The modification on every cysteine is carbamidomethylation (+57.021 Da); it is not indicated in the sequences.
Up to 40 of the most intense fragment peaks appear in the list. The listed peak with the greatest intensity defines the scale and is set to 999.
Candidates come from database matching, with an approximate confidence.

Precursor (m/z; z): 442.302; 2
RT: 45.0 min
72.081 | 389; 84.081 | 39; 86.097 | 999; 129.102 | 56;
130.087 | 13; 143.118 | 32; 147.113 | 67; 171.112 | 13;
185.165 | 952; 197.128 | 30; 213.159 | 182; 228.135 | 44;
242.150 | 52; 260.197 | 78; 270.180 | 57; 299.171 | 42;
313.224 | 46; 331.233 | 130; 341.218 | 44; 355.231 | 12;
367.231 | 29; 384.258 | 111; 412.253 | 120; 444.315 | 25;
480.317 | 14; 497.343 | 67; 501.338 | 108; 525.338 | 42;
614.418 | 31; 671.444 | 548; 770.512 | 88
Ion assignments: 147.113 y1, 260.197 y2, 331.233 y3, 444.315 y4, 501.338 y5, 614.418 y6, 671.444 y7, 770.512 y8, 213.159 b2, 270.180 b3, 129.102 y1-H2O, 130.087 y1-NH3, 313.224 y3-H2O, 185.165 a2, 143.118 int. GL-CO, 171.112 int. GL, 228.135 int. GLG, 242.150 int. GLA, 341.218 int. GLGL, 355.231 int. LGLA, 72.081 V immonium, 84.081 K-NH3 immonium, 86.097 L/I immonium
Plausible peptides: {"LVGLGLALK": 0.99}
Mods: none
Molecular formula: C42H78N10O10
Theoretical neutral mass: 882.5902 Da
Share of listed intensity explained: 90%
Neutral mass: 882.589 Da
Order taken from the database: none

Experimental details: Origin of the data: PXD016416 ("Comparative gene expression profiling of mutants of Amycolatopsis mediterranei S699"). Source organism: Amycolatopsis mediterranei S699. Experimental condition: material: cells. Cleaved with trypsin. Mass spectrometer used: Q Exactive.